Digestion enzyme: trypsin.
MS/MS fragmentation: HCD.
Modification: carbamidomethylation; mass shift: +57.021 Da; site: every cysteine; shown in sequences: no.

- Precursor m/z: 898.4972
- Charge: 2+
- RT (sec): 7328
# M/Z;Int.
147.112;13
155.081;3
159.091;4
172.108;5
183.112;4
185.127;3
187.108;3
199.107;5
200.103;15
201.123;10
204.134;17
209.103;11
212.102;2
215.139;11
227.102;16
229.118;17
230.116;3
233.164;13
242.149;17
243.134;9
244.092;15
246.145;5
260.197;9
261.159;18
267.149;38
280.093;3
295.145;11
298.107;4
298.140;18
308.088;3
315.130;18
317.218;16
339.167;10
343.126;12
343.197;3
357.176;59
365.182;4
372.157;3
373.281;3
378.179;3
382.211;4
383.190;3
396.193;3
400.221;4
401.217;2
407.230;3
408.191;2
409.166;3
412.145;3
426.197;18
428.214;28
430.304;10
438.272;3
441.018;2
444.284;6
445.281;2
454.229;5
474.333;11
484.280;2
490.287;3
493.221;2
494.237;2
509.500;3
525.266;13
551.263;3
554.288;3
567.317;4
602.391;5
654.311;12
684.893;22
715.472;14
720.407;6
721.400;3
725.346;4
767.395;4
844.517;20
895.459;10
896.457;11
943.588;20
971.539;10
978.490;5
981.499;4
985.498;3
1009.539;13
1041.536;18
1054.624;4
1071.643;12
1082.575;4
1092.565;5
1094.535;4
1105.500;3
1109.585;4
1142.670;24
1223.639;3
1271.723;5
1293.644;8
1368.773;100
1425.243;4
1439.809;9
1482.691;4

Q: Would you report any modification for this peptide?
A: None.

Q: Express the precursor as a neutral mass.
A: 1794.980 Da, which is the difference m/z − 1.00728 multiplied by 2.

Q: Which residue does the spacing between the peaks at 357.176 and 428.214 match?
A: A gap of 71.038 fits alanine (A), residue mass 71.037.

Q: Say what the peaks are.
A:
147.112,y1 +K
260.197,y2 +I
373.281,y3 +L
474.333,y4 +T
602.391,y5 +Q
715.472,y6 +L
844.517,y7 +E
943.588,y8 +V
1071.643,y9 +Q
1142.670,y10 +A
1271.723,y11 +E
1368.773,y12 +P
684.893,y12(2+)
1439.809,y13 +A
720.407,y13(2+)
229.118,b2 +LD
357.176,b3 +Q
428.214,b4 +A
525.266,b5 +P
654.311,b6 +E
725.346,b7 +A
1054.624,y9-NH3
339.167,b3-H2O
201.123,a2
400.221,a4
172.108,int. QA-CO
199.107,int. PE-CO
200.103,int. QA
212.102,int. QT-H2O
215.139,int. TL
227.102,int. PE
230.116,int. QT
242.149,int. LQ
243.134,int. EL
244.092,int. DQ
298.140,int. APE
315.130,int. DQA
343.197,int. LQT
426.197,int. QAPE

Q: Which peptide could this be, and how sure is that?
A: LDQAPEAQVELQTLIK (confidence 99%)

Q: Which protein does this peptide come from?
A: Lytic murein transglycosylase (B9G79_12350, A0A1Z3NA02, Bdellovibrio bacteriovorus), residues 434 to 449.